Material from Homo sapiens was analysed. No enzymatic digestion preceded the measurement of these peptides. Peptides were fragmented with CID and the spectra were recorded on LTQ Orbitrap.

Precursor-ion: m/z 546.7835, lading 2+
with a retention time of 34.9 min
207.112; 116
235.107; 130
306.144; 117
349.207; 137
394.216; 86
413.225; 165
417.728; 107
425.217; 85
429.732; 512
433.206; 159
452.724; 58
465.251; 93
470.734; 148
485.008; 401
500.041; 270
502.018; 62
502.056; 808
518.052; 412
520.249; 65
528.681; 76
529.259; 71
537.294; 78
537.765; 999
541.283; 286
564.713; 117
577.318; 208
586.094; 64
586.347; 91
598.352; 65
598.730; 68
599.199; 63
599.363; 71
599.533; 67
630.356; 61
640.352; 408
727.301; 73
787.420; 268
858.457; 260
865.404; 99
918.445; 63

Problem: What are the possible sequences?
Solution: YAAFVQTHR
Confidence in the match: firm, 99%

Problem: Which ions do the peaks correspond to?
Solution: 207.112 is a(2), 235.107 is b(2), 306.144 is b(3), 394.216 is y(6)²⁺, 413.225 is y(3), 429.732 is y(7)²⁺, 465.251 is y(8)²⁺, 541.283 is y(4), 640.352 is y(5), 787.420 is y(6), 858.457 is y(7), 918.445 is b(8)